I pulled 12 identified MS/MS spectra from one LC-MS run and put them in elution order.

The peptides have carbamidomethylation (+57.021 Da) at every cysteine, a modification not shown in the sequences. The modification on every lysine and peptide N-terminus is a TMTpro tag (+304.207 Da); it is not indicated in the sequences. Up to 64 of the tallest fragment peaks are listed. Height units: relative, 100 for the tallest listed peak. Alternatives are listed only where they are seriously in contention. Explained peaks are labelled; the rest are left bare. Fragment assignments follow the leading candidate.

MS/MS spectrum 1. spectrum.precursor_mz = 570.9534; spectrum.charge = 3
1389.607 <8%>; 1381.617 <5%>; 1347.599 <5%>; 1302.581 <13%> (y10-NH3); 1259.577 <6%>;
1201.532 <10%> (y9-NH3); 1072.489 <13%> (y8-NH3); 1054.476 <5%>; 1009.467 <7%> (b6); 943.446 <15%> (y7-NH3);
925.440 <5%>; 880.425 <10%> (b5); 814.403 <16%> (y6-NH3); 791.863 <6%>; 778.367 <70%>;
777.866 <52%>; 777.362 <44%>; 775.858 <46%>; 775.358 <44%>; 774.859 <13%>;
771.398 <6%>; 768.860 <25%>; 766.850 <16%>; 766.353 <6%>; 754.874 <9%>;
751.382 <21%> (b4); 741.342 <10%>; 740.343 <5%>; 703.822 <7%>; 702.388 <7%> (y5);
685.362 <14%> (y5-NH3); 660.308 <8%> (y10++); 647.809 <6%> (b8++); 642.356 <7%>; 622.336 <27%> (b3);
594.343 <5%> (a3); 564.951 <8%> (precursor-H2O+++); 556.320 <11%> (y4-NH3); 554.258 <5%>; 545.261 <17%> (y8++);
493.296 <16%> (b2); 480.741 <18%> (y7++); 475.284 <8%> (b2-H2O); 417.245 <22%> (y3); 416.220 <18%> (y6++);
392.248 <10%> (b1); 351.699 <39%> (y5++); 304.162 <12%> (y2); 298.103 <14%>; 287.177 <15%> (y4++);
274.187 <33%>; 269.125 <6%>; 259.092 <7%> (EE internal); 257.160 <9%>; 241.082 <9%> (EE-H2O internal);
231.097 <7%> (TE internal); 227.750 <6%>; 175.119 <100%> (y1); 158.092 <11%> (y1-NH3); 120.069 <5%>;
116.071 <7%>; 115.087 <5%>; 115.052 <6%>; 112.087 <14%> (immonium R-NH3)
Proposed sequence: STEEEEERLER 99%
Precursor error: -0.5 ppm
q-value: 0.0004
Source protein: Carnosine N-methyltransferase (CARNMT1, Q8N4J0)
Location: 53-63
Measured neutral mass: 1709.838 Da

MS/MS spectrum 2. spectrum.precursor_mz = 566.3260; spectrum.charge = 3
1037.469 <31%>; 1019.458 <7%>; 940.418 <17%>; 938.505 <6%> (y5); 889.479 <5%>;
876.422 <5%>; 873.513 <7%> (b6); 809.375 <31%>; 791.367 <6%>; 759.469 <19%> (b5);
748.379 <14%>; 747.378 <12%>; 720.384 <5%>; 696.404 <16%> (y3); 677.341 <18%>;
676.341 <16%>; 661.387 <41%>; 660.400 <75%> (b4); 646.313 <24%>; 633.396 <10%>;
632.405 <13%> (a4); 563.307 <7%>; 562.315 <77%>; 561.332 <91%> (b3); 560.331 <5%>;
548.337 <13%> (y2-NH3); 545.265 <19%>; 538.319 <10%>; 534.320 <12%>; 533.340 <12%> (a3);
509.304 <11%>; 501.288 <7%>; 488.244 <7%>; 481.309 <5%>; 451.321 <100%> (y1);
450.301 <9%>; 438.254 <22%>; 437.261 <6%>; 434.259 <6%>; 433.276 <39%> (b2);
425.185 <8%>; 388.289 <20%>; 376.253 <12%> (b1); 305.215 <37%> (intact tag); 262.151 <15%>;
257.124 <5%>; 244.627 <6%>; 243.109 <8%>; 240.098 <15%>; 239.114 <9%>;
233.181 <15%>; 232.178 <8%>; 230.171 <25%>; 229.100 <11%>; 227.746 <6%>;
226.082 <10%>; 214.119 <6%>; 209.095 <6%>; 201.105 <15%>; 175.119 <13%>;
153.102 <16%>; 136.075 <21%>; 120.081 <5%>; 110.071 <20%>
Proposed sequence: AGQVVNQMNK 99%
Precursor error: -1.5 ppm
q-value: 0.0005
Source protein: BMP-2-inducible protein kinase (BMP2K, Q9NSY1)
Location: 135-144
Measured neutral mass: 1695.956 Da

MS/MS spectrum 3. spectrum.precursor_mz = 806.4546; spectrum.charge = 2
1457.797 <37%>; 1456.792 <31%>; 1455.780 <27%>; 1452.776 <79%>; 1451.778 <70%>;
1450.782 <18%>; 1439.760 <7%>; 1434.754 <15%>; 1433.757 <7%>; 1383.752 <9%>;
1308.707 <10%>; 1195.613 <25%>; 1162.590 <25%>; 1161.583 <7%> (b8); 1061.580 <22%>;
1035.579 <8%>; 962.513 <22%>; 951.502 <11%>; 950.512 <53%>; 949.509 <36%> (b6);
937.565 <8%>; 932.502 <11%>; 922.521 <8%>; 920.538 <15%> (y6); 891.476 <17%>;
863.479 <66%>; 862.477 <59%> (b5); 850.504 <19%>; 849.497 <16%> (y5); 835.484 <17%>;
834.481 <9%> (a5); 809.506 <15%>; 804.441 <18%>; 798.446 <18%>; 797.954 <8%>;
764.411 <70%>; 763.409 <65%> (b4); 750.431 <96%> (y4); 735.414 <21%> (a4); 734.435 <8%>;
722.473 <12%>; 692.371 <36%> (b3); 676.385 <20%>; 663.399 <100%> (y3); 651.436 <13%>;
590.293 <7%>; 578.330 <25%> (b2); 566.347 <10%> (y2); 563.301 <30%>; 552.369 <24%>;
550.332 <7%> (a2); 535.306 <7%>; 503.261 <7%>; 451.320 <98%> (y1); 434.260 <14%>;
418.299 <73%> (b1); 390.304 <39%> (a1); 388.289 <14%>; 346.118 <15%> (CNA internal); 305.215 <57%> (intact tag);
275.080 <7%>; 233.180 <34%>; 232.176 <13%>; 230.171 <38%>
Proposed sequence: ICNAVSPDK 99%
Precursor error: -0.0 ppm
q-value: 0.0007
Source protein: Bifunctional methylenetetrahydrofolate dehydrogenase/cyclohydrolase, mitochondrial (MTHFD2, P13995)
Location: 144-152
Measured neutral mass: 1610.895 Da

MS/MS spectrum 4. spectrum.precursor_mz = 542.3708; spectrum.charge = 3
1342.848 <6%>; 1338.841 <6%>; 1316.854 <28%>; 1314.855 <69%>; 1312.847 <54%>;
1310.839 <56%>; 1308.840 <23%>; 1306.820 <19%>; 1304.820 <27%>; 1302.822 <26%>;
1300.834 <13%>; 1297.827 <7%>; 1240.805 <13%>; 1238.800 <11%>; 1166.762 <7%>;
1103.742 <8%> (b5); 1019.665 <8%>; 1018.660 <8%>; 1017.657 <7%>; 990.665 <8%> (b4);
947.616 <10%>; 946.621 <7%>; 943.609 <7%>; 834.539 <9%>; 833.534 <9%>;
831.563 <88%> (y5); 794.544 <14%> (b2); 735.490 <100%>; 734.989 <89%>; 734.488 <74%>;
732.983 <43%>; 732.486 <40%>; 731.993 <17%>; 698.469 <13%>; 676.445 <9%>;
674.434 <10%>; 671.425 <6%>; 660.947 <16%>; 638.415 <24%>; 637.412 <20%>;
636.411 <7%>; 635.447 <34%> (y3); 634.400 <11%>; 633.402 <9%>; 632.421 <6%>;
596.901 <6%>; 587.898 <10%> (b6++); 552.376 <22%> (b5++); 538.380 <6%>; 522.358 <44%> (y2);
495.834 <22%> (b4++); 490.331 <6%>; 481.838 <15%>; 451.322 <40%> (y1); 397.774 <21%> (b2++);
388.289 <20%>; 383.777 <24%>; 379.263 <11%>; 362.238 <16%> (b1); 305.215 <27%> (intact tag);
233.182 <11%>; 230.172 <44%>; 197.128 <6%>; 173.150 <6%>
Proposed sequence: GKPVLAK 98%
Precursor error: +3.0 ppm
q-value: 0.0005
Source protein: L-aminoadipate-semialdehyde dehydrogenase-phosphopantetheinyl transferase (AASDHPPT, Q9NRN7)
Location: 90-96
Measured neutral mass: 1624.091 Da

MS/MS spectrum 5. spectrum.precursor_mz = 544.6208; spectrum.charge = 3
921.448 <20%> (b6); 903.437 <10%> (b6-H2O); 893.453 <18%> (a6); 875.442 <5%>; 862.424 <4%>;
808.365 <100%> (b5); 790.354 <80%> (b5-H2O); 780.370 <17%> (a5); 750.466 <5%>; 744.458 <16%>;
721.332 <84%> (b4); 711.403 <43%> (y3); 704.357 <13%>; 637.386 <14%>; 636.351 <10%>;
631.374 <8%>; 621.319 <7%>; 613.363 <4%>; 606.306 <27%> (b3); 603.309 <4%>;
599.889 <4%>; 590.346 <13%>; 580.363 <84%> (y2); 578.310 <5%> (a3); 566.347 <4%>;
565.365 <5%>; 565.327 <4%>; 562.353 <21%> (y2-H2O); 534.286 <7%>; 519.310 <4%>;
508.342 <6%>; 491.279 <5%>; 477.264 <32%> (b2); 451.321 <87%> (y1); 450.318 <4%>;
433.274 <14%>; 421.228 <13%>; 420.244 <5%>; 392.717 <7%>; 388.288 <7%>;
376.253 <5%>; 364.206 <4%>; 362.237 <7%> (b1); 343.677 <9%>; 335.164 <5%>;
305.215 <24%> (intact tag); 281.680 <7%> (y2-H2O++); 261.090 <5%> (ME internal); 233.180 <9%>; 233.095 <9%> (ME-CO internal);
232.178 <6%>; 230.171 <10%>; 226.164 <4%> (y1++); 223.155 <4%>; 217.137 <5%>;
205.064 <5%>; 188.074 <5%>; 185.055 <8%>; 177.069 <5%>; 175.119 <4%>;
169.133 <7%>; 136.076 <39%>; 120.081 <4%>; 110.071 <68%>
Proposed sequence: GDEDSLMEK 99%
Precursor error: +2.2 ppm
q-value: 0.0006
Source protein: Dynamin-binding protein (DNMBP, Q6XZF7)
Location: 980-988
Measured neutral mass: 1630.841 Da

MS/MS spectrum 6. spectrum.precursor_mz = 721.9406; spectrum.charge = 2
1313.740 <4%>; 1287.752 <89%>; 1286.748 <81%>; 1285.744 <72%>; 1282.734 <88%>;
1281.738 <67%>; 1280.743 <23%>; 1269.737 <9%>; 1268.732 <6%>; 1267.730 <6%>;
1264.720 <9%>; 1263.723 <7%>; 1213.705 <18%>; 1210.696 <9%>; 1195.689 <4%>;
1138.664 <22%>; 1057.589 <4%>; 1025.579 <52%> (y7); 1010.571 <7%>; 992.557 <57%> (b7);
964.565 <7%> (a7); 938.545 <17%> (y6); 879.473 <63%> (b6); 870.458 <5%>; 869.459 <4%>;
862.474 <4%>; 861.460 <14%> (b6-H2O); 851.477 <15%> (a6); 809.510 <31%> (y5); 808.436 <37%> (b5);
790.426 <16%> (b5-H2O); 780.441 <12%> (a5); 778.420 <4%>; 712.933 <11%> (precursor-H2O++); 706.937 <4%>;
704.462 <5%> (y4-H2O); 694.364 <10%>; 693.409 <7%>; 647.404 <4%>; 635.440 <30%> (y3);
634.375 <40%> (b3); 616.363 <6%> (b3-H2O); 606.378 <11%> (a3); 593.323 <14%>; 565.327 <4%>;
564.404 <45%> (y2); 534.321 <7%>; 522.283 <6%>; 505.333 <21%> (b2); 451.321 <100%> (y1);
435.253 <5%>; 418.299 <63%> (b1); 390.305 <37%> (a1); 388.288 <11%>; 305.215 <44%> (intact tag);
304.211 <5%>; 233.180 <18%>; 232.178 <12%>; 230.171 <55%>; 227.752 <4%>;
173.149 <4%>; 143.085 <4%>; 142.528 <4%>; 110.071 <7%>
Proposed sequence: LSESSALK 99%
Precursor error: +2.0 ppm
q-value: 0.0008
Source protein: ATPase WRNIP1 (WRNIP1, Q96S55)
Location: 74-81
Measured neutral mass: 1441.867 Da

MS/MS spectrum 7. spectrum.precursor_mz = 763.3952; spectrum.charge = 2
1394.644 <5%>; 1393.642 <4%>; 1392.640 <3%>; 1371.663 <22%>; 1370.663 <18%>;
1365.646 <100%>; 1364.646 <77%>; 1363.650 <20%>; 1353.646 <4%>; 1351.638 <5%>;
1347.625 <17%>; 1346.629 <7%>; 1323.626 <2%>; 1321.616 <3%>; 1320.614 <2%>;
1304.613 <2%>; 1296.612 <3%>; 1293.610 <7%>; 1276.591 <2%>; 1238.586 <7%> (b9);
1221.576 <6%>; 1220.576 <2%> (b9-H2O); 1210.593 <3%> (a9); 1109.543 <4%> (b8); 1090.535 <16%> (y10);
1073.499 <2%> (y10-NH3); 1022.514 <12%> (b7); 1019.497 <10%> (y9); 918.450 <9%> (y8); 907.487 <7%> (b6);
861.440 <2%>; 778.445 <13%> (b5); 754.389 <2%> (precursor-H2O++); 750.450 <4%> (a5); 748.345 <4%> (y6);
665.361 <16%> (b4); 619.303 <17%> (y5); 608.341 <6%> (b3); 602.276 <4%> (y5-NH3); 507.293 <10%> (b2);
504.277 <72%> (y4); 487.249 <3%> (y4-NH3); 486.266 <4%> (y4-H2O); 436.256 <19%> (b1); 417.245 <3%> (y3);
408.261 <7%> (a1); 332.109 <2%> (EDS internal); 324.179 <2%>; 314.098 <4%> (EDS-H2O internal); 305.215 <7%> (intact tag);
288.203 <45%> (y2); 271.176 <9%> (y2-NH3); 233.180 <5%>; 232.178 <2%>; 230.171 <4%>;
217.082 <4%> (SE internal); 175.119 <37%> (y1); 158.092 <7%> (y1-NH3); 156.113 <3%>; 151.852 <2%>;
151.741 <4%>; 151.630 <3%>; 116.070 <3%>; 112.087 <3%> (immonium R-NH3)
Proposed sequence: MATGIEDSELR 99%
Precursor error: -1.3 ppm
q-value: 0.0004
Source protein: Cullin-4A (CUL4A, Q13619)
Location: 615-625
Measured neutral mass: 1524.776 Da

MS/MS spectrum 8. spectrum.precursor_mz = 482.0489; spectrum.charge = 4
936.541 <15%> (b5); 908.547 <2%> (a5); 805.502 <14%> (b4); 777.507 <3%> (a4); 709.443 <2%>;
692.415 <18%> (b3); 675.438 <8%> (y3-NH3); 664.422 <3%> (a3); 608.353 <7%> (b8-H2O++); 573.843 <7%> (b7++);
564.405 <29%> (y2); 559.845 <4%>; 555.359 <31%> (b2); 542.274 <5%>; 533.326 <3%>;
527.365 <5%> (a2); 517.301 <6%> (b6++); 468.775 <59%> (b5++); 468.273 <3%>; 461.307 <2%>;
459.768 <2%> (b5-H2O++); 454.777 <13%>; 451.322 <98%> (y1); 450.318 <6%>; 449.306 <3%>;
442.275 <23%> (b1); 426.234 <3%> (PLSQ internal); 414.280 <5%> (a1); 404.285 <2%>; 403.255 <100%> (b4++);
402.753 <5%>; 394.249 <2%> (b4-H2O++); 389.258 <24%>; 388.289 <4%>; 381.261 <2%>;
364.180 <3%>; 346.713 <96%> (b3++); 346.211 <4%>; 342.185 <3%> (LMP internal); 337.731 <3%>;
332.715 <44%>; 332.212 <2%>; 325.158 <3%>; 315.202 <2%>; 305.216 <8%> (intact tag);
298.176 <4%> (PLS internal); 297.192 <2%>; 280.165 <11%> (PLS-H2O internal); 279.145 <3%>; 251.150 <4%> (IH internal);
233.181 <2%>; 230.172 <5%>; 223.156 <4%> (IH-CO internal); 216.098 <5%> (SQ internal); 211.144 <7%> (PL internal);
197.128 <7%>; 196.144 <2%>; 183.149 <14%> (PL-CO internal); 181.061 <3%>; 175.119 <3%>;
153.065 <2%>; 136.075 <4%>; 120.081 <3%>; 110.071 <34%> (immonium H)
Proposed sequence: HIHLMPLSQIK 99%
Precursor error: +4.5 ppm
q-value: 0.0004
Source protein: Protein ECT2 (ECT2, Q9H8V3)
Location: 729-739
Measured neutral mass: 1924.166 Da

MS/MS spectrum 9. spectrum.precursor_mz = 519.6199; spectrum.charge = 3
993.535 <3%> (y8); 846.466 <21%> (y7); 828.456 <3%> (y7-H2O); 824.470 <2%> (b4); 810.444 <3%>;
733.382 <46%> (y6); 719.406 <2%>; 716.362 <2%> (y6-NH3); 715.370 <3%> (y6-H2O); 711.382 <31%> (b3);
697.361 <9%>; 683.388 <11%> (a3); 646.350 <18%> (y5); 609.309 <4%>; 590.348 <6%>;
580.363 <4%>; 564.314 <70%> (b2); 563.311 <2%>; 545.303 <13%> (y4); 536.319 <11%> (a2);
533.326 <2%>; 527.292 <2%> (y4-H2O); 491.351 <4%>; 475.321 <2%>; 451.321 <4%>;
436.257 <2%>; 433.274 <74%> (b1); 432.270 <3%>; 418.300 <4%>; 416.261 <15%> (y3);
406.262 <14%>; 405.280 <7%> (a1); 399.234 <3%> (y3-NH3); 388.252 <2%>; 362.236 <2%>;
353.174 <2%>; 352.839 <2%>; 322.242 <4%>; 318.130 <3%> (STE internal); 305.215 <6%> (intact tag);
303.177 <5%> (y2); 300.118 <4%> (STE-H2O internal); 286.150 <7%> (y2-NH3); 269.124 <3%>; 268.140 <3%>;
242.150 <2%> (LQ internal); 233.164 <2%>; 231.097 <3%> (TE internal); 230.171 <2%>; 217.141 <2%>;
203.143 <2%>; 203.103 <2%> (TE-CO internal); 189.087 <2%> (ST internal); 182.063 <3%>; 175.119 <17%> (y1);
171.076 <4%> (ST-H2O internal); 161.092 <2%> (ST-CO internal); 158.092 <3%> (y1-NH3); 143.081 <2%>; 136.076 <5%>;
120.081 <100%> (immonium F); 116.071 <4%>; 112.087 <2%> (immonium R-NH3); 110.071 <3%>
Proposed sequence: QMFLSTELQR 99%
Precursor error: +1.6 ppm
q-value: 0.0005
Source protein: Transcription elongation factor, mitochondrial (TEFM, Q96QE5)
Location: 327-336
Measured neutral mass: 1555.838 Da

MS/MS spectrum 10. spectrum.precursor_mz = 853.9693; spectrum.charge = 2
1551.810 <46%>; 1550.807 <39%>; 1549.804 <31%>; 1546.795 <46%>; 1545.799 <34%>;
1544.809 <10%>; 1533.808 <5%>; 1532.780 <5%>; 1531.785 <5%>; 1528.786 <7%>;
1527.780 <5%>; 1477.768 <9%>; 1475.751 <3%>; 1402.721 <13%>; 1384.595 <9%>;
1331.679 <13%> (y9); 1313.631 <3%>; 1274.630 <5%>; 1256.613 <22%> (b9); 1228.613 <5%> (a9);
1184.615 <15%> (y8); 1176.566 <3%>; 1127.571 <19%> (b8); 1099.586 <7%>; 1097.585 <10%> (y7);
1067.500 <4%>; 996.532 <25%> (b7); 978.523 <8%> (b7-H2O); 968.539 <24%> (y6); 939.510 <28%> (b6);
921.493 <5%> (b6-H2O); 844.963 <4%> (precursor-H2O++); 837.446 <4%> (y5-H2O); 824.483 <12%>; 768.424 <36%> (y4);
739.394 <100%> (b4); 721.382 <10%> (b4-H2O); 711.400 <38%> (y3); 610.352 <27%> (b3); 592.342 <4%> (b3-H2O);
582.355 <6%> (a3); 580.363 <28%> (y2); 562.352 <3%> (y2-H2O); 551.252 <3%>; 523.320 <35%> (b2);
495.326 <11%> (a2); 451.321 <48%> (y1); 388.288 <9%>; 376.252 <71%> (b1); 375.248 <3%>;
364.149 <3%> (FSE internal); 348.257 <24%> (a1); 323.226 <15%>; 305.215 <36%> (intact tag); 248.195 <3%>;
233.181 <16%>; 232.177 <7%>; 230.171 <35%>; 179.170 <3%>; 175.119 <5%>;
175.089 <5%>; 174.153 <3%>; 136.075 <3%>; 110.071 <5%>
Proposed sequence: AFSEISGMEK 99%
Precursor error: +2.0 ppm
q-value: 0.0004
Source protein: Kinesin-like protein KIF15 (KIF15, Q9NS87)
Location: 550-559
Measured neutral mass: 1705.924 Da

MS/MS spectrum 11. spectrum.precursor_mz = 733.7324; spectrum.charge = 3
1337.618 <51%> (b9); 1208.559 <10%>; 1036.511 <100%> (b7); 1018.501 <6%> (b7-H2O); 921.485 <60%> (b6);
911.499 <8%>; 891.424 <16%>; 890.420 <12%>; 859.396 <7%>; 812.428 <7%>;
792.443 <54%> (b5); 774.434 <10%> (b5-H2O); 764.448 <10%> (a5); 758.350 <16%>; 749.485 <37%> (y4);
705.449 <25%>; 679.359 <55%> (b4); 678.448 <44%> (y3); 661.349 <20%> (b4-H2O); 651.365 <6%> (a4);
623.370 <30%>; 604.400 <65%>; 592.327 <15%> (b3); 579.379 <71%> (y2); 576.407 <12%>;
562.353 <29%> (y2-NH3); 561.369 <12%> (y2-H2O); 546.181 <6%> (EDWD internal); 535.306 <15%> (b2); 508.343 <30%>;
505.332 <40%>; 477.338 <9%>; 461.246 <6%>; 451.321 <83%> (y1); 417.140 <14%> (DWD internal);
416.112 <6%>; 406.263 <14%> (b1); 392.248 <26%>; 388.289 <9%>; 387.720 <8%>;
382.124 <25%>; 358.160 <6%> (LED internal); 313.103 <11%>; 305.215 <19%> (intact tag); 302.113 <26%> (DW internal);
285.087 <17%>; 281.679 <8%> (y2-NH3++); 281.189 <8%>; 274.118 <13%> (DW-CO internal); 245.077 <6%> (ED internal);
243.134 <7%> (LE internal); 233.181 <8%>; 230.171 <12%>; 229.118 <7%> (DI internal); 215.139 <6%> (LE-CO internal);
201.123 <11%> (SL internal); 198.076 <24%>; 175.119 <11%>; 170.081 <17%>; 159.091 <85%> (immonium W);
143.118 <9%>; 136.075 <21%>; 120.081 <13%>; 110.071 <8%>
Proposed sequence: TEGSLEDWDIAVQK 99%
Precursor error: +1.7 ppm
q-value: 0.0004
Source protein: Spliceosome associated factor 3, U4/U6 recycling protein (SART3, Q15020)
Location: 555-568
Measured neutral mass: 2198.175 Da

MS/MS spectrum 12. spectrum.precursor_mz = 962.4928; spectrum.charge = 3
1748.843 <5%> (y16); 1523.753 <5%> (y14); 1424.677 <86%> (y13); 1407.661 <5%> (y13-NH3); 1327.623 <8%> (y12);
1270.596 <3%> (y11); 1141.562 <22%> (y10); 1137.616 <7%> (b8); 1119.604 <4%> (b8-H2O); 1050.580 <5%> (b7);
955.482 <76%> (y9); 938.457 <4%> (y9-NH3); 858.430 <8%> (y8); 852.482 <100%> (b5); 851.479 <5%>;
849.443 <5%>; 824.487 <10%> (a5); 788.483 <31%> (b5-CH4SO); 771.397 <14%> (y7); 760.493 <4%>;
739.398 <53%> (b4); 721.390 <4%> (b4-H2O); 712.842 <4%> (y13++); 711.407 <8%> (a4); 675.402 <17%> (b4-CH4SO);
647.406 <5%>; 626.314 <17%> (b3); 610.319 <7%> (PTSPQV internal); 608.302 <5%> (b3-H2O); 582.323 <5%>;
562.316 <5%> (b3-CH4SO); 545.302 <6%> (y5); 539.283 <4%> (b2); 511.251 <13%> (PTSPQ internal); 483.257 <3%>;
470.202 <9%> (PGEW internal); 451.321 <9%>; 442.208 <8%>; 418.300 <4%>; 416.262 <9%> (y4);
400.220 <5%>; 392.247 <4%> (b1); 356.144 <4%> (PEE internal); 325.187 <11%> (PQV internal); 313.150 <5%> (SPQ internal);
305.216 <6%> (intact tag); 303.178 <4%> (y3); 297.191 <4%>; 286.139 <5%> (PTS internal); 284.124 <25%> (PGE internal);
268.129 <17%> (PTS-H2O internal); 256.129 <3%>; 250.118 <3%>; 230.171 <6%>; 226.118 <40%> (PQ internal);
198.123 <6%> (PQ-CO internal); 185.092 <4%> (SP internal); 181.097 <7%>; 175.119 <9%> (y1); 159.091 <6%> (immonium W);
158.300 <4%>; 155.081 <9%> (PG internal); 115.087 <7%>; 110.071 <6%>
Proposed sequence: SM[Oxidation]SLIPTSPQVPGEWPSPEELGAR 99%
Precursor error: -1.2 ppm
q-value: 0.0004
Source protein: Protein Smaug homolog 2 (SAMD4B, Q5PRF9)
Location: 236-259
Measured neutral mass: 2884.457 Da

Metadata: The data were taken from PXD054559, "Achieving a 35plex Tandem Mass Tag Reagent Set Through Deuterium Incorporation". In terms of species, the sample is from Homo sapiens. Sample details: material: cells. Digestion of the proteins employed trypsin. Fragmentation = HCD.